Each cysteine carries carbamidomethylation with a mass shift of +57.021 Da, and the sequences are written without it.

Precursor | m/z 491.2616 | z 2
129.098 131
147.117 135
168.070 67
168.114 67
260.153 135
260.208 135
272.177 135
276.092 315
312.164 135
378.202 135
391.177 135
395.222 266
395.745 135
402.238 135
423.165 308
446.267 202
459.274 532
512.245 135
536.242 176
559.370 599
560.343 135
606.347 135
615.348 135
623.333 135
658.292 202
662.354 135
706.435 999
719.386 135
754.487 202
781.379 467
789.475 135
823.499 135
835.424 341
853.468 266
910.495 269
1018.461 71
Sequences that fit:
  AGM[+15.9949]FLWIK (confidence 0.99)
Modified residues: oxidation on M3
Chemical formula: C48H72N10O10S
Calculated mass: 980.5154 Da
Explained intensity: 56%
Measured neutral mass: 980.509 Da
Annotated peaks: 706.435 = y(5); 559.370 = y(4); 459.274 = p-CH4SO++; 835.424 = b(7); 276.092 = b(3); 423.165 = b(4); 910.495 = y(7); 853.468 = y(6); 446.267 = y(3); 536.242 = b(5); 147.117 = y(1); 260.208 = y(2); 789.475 = y(6)-CH4SO

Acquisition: The protease here was trypsin.